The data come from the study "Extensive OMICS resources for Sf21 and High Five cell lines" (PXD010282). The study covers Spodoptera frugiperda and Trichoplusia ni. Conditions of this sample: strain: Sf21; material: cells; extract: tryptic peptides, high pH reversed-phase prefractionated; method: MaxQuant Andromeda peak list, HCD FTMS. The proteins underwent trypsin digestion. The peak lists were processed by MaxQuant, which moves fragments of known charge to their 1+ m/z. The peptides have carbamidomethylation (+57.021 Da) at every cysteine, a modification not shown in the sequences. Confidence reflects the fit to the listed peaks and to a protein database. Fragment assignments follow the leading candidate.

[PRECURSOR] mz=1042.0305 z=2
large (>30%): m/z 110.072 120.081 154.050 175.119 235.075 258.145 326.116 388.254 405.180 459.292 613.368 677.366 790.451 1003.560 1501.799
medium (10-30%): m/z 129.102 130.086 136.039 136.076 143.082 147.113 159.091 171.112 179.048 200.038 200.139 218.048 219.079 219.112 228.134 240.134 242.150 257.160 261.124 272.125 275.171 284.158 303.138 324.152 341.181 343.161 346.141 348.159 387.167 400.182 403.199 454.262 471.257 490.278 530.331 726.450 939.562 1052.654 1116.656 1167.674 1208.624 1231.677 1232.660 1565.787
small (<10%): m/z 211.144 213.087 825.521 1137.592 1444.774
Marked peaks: 147.113 (y1); 275.171 (y2); 388.254 (y3); 459.292 (y4); 530.331 (y5); 677.366 (y6); 790.451 (y7); 1003.560 (y9); 1231.677 (y11); 1565.787 (y14); 235.075 (b2); 348.159 (b3); 405.180 (b4); 129.102 (y1-H2O); 130.086 (y1-NH3); 257.160 (y2-H2O); 258.145 (y2-NH3); 613.368 (y6-CH4SO); 726.450 (y7-CH4SO); 825.521 (y8-CH4SO); 939.562 (y9-CH4SO); 1167.674 (y11-CH4SO); 1444.774 (y13-CH4SO); 1501.799 (y14-CH4SO); 284.158 (b3-CH4SO); 341.181 (b4-CH4SO); 387.167 (b4-H2O); 143.082 (internal AA); 171.112 (internal LG); 200.139 (internal IN-CO); 219.079 (internal M[Oxidation]A); 228.134 (internal IN); 242.150 (internal LQ); 343.161 (internal DIN); 403.199 (internal IM[Oxidation]AA); 136.076 (immonium Y)
Candidate sequences:
- SM[Oxidation]LGLGNYDINVIM[Oxidation]AALQK, high
Modified residues: oxidation on M2 and oxidation on M14
Chemical formula: C90H151N23O29S2
Calculated mass: 2082.0489 Da
Mass error: -1.2 ppm
Matched intensity: 63%
Backbone bonds with an ion: 13 of 18
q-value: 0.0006